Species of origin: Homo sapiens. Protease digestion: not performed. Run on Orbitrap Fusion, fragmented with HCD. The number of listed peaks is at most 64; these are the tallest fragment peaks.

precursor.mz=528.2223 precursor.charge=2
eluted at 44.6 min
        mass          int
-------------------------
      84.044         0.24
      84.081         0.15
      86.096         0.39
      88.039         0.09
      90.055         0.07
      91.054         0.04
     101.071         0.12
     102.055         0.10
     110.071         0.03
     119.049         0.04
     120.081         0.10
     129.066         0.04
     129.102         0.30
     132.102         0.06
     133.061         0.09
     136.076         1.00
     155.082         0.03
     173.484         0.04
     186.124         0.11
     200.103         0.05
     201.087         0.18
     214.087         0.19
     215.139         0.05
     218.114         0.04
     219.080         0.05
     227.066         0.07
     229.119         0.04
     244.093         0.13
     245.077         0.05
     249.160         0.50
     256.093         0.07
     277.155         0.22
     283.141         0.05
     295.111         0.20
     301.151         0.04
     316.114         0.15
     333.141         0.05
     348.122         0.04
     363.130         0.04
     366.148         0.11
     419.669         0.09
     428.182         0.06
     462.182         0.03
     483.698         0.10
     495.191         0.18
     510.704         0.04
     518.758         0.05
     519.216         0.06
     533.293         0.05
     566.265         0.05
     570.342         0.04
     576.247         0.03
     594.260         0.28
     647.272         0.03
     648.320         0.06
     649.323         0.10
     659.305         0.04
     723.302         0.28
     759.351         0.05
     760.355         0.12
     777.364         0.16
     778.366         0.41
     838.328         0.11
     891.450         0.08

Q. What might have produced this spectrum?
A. FM[+15.9949]AEVEDQA (confident, 99%)

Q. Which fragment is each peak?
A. immonium E-H2O at 84.044, immonium D at 88.039, y1 at 90.055, immonium Q at 101.071, immonium E at 102.055, immonium F at 120.081, y2-H2O at 200.103, y2-NH3 at 201.087, y2 at 218.114, b2 at 295.111, y3-NH3 at 316.114, y3 at 333.141, internal M[+15.9949]AE at 348.122, b3 at 366.148, y4 at 462.182, b4 at 495.191, precursor-H2O++ at 519.216, a5 at 566.265, b5-H2O at 576.247, b5 at 594.260, b6-CH4SO at 659.305, b6 at 723.302, b7 at 838.328

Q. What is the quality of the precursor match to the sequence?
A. With a calculated m/z of 528.2211, the error comes to +2.2 ppm.